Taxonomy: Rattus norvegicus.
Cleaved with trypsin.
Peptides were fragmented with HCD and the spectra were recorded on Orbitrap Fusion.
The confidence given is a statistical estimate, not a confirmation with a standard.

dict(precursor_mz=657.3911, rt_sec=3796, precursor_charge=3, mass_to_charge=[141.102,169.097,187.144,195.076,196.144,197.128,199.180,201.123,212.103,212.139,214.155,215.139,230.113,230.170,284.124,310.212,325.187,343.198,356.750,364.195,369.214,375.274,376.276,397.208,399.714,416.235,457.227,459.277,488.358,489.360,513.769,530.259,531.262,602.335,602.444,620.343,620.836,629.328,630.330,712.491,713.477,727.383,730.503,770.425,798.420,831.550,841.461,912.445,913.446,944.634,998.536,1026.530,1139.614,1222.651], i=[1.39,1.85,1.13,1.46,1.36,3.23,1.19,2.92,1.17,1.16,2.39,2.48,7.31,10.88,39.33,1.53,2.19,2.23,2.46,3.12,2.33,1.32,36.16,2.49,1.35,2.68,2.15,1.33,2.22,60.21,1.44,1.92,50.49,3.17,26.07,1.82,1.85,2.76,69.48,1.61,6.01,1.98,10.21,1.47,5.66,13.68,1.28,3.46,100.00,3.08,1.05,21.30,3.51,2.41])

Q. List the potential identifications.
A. [+229.1629]-GEDVPADILTQILK[+229.1629] - 99%

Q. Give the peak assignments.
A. int(PA-CO) at 141.102; int(PA) at 169.097; int(LT-CO) at 187.144; int(VP) at 197.128; int(TQ-H2O) at 212.103; int(LT) at 215.139; int(TQ) at 230.113; whole tag at 230.170; int(PAD) at 284.124; int(LTQ-H2O) at 325.187; int(LTQ) at 343.198; y1 at 376.276; int(PADI) at 397.208; b2 at 416.235; y2 at 489.360; b3 at 531.262; a4 at 602.335; y3 at 602.444; b4 at 630.330; y4-H2O at 712.491; y4-NH3 at 713.477; b5 at 727.383; y4 at 730.503; a6 at 770.425; b6 at 798.420; y5 at 831.550; b7 at 913.446; y6 at 944.634; a8 at 998.536; b8 at 1026.530; b9 at 1139.614; b10-H2O at 1222.651